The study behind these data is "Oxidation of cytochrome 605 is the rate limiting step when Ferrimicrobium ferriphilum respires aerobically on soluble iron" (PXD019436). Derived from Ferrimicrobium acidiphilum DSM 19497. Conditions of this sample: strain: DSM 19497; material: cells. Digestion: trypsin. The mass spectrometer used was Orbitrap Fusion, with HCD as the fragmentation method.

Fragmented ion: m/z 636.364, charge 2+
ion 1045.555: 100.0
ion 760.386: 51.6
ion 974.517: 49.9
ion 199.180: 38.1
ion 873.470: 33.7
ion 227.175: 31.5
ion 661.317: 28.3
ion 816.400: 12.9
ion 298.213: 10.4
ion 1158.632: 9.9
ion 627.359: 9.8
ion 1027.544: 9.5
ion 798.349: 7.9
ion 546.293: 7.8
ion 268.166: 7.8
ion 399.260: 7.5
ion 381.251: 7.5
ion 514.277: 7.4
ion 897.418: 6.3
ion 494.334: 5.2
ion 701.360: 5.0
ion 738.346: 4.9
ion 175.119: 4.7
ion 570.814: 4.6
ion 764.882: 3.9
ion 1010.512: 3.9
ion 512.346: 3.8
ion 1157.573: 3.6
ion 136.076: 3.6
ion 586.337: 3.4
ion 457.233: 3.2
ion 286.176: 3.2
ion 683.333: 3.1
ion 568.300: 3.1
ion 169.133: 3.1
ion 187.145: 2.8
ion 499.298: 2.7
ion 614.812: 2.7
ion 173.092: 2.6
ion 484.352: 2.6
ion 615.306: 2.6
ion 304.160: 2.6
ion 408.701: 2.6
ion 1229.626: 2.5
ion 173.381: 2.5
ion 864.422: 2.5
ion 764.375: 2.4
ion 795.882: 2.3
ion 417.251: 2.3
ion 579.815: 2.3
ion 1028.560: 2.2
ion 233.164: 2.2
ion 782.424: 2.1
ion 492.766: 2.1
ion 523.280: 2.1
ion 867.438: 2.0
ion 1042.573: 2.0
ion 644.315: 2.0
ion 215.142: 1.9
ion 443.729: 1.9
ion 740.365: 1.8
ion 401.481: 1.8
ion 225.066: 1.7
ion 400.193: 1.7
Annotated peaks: [(175.119, "y1 +R"), (304.160, "y2 +E"), (546.293, "y4 +EL"), (661.317, "y5 +N(+0.98)"), (760.386, "y6 +V"), (873.470, "y7 +L"), (974.517, "y8 +T"), (1045.555, "y9 +A"), (523.280, "y9 2+"), (1158.632, "y10 +L"), (227.175, "b2 +LL"), (298.213, "b3 +A"), (399.260, "b4 +T"), (512.346, "b5 +L"), (1027.544, "y9-H2O"), (514.277, "y9-H2O 2+"), (570.814, "y10-H2O 2+"), (381.251, "b4-H2O"), (494.334, "b5-H2O"), (199.180, "a2"), (484.352, "a5"), (627.359, "prec-H2O 2+"), (173.092, "internal-AT"), (268.166, "internal-LAT-H2O"), (286.176, "internal-LAT"), (457.233, "internal-LVN(+0.98)E")]
Proposed peptide: LLATLVN(+0.98)ELER, probability 99%
Molecular formula: C56H98N14O19 | Calculated mass: 1270.7133 Da | Matched intensity: 79% | From protein: Beta-ketoadipyl-CoA thiolase (pcaF1, A0A0D8FWB8) | Protein positions: 356-366 | Stretches of unproven order: E8-L9